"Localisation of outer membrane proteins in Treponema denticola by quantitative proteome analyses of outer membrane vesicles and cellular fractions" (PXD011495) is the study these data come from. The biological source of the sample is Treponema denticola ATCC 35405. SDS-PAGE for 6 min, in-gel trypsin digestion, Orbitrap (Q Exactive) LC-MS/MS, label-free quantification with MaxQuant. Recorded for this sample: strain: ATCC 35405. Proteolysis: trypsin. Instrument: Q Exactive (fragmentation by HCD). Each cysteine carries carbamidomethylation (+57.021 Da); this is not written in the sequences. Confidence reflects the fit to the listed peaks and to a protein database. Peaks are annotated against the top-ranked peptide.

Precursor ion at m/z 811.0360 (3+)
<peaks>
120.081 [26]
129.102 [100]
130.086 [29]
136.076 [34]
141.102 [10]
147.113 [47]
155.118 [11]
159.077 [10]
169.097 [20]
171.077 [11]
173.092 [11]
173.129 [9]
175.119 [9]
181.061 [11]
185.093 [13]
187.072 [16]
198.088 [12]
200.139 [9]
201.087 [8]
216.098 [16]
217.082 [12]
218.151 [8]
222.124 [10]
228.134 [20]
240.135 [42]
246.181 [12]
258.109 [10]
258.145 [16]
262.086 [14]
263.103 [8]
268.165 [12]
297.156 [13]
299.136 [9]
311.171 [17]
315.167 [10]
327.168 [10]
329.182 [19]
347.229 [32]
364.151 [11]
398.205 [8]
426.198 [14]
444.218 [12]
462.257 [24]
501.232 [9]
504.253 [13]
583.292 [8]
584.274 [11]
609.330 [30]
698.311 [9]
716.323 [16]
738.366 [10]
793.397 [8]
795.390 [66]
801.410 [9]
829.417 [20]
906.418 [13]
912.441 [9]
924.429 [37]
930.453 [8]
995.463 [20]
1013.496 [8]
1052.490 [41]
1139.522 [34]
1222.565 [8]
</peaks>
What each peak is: F immonium = 120.081, y_1-18 = 129.102, y_1-17 = 130.086, y_1 = 147.113, internal AS = 159.077, internal AE-28 = 173.092, internal AD = 187.072, internal TN-18 = 198.088, internal KA = 200.139, internal AE = 201.087, internal TN = 216.098, internal DT = 217.082, internal GGI = 228.134, b_2-18 = 240.135, y_2 = 246.181, internal ADA = 258.109, b_2 = 258.145, internal NM[Oxidation] = 262.086, internal FD = 263.103, b_3-18 = 311.171, internal KAD = 315.167, b_3 = 329.182, y_3 = 347.229, internal FDT = 364.151, b_4-18 = 426.198, y_4 = 462.257, b_6-18 = 584.274, y_5 = 609.330, b_8-18 = 698.311, b_8 = 716.323, y_6 = 738.366, y_7 = 795.390, y_8-18 = 906.418, b_10-18 = 912.441, y_8 = 924.429, b_10 = 930.453, y_9 = 995.463, b_11-18 = 1013.496, y_10 = 1052.490, y_11 = 1139.522, y_12-64 = 1222.565
Interpretation: EKADASGGITTNM[Oxidation]SGAEGEFDTVK (confidence 99%)
PTMs: oxidation on M13
Formula: C99H159N27O42S
Mass error: +0.2 ppm
Cleavages seen: 15 of 23
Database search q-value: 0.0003
Protein: Uncharacterized protein (TDE_2751, Q73J25)
Protein positions: 276-299
Taxon: Treponema denticola
Order taken from the database: E1-K2, D4-G8, I9-T10, T11-M13